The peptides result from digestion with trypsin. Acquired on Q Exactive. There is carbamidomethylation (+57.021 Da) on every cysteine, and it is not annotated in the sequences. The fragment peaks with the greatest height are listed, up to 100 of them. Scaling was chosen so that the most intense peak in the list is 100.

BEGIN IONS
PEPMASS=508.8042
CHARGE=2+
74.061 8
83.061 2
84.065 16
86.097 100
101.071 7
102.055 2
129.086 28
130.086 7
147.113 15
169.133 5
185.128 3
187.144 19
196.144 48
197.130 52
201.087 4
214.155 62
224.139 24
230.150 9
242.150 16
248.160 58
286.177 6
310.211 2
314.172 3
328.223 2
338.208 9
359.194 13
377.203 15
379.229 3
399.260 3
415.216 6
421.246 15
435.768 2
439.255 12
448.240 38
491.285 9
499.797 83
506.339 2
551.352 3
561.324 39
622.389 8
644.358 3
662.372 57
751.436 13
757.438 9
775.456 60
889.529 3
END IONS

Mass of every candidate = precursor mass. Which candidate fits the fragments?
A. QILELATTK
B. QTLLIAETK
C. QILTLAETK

(C)

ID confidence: almost certain
Assigned peaks: 74.061 (Imm-T), 86.097 (Imm-L/I), 101.071 (a1), 102.055 (Imm-E), 130.086 (y1-NH3), 147.113 (y1), 185.128 (int(LA)), 201.087 (int(AE)), 214.155 (a2), 224.139 (b2-H2O), 230.150 (y2-H2O), 242.150 (b2), 248.160 (y2), 286.177 (int(TLA)), 310.211 (int(ILT-H2O)), 314.172 (int(LAE)), 328.223 (int(ILT)), 338.208 (b3-NH3), 359.194 (y3-H2O), 377.203 (y3), 379.229 (y7-H2O++), 399.260 (int(LTLA)), 415.216 (int(TLAE)), 435.768 (y8-H2O++), 439.255 (b4-NH3), 448.240 (y4), 499.797 (p-H2O++), 551.352 (b5-H2O), 561.324 (y5), 622.389 (b6-H2O), 644.358 (y6-H2O), 662.372 (y6), 751.436 (b7-H2O), 757.438 (y7-H2O), 775.456 (y7)